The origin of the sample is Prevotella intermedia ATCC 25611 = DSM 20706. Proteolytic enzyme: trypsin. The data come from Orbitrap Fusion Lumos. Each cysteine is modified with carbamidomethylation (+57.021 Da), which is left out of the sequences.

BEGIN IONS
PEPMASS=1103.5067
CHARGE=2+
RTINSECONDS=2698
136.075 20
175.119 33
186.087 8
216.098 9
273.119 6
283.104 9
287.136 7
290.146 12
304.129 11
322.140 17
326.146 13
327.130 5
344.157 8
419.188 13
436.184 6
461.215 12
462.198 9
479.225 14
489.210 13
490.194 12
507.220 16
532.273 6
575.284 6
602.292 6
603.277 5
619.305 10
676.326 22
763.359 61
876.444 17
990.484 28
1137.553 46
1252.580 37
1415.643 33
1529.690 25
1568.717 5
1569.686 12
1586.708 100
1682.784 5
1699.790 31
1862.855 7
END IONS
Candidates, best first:
- ANTGYIGNYDFNISGSIEDR (0.99)
Calculated monoisotopic mass: 2204.9974 Da; Bonds covered: 18 of 19; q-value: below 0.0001; Measured neutral mass: 2204.999 Da; Order not fixed by the main ion series: A1-N2
Fragment assignments: 1586.708 (y14), 763.359 (y7), 1137.553 (y10), 1252.580 (y11), 175.119 (y1), 1415.643 (y12), 1699.790 (y15), 990.484 (y9), 1529.690 (y13), 676.326 (y6), 136.075 (imm Y), 876.444 (y8), 322.140 (int. TGY), 507.220 (b5), 479.225 (a5), 489.210 (b5-18), 419.188 (y3), 326.146 (b4-18), 290.146 (y2), 1569.686 (b15-18), 490.194 (b5-17), 304.129 (int. TGY-18), 619.305 (y5), 216.098 (int. NT), 344.157 (b4), 186.087 (b2), 287.136 (b3), 1862.855 (y16), 602.292 (b6-18), 273.119 (y2-17), 436.184 (int. NTGY), 532.273 (y4), 327.130 (b4-17), 603.277 (b6-17)